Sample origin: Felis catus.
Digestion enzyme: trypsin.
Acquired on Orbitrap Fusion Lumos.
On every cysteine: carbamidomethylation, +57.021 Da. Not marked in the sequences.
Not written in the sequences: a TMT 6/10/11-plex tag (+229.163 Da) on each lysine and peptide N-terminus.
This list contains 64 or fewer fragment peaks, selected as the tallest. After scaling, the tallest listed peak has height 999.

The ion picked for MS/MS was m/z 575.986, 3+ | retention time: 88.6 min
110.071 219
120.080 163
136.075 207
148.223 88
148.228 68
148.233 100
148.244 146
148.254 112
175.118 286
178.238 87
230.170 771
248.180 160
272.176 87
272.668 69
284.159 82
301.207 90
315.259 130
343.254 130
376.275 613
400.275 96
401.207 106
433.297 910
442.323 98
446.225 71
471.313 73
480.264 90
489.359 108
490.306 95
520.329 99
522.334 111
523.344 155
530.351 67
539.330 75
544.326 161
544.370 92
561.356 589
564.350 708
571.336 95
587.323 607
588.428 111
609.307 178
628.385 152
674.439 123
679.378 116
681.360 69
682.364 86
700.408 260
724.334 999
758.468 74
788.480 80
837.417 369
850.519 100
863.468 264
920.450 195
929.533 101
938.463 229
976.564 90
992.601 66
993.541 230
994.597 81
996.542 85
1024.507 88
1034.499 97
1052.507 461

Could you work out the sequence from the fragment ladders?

The precursor at m/z 575.986 with charge 3+ has a neutral mass of 1724.936 Da.

y series, read from the C-terminus, starting from water plus a proton (19.018):
y1 376.275: +357.257 = K(+229.16)
y2 433.297: +57.022 = G
y3 561.356: +128.059 = Q
y4 674.439: +113.083 = L/I
y5 788.480: +114.041 = N
MH+ - last y ion: 937.46 = an open gap

b ladder (N-terminus first), start = proton (1.007):
b2 480.264: +479.257 = perhaps S + Y, after taking off the terminal +229.16 (order unknown)
b3 609.307: +129.043 = E
b4 724.334: +115.027 = D
b5 837.417: +113.083 = L/I
b6 938.463: +101.046 = T
b7 1052.507: +114.044 = N

Result: [479.257]EDLTNLQGK, incomplete where a mass is shown. L is written for L/I.

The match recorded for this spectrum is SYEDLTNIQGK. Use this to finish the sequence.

[TMT6plex]-SY weighs 479.258, for the gap of 479.257.
Whole peptide: calculated 1724.935 Da, measured 1724.936.

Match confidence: firm, 99%
What each peak is: [(136.075, "imm Y"), (230.170, "whole tag"), (272.668, "y3-17(2+)"), (376.275, "y1"), (433.297, "y2"), (480.264, "b2"), (544.326, "y3-17"), (561.356, "y3"), (609.307, "b3"), (674.439, "y4"), (724.334, "b4"), (788.480, "y5"), (837.417, "b5"), (863.468, "precursor(2+)"), (920.450, "b6-18"), (938.463, "b6"), (1024.507, "a7"), (1034.499, "b7-18"), (1052.507, "b7")]